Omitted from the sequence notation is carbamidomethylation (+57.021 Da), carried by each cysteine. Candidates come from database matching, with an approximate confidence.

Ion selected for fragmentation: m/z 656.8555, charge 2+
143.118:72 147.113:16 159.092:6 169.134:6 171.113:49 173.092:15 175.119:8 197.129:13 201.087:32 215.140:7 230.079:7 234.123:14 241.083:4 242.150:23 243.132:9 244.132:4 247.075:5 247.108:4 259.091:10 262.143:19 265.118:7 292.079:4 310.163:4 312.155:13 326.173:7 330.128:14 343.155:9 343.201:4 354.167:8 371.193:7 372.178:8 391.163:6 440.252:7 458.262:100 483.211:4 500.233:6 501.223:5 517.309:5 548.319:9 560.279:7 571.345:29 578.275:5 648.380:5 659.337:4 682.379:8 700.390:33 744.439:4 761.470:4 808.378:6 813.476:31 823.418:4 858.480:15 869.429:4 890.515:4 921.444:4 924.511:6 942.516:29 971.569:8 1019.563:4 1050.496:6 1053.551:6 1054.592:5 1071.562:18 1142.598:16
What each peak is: {"y1+ +K": 147.113, "y2+ +D": 262.143, "y4+ +PV": 458.262, "y5+ +L": 571.345, "y6+ +E": 700.390, "y7+ +I": 813.476, "y8+ +E": 942.516, "y9+ +E": 1071.562, "y10+ +A": 1142.598, "b2+ +GL": 171.113, "b3+ +A": 242.150, "b4+ +E": 371.193, "b5+ +E": 500.233, "y2-H2O+": 244.132, "y3-H2O+": 343.201, "y4-H2O+": 440.252, "y6-H2O+": 682.379, "y8-H2O+": 924.511, "y9-H2O+": 1053.551, "a2+": 143.118, "int(PV-CO)": 169.134, "int(AE-CO)": 173.092, "int(PV)": 197.129, "int(AE)": 201.087, "int(EE-H2O)": 241.083, "int(EE)": 259.091, "int(PVD)": 312.155, "int(AEE)": 330.128, "int(EEI-H2O)": 354.167, "int(EEI)": 372.178, "int(EEIE)": 501.223}
Peptide matches:
* GLAEEIELPVDK	99%
PTMs: none; Calculated monoisotopic mass: 1311.6922 Da; Intensity explained: 75%; Bonds covered: 9 of 11; Measured neutral mass: 1311.696 Da; Order not shown by the fragments: G1-L2, P9-V10

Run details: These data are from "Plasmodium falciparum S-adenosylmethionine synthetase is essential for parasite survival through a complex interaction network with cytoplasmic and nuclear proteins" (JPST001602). Protease for the digest: trypsin. Fragmentation technique: HCD.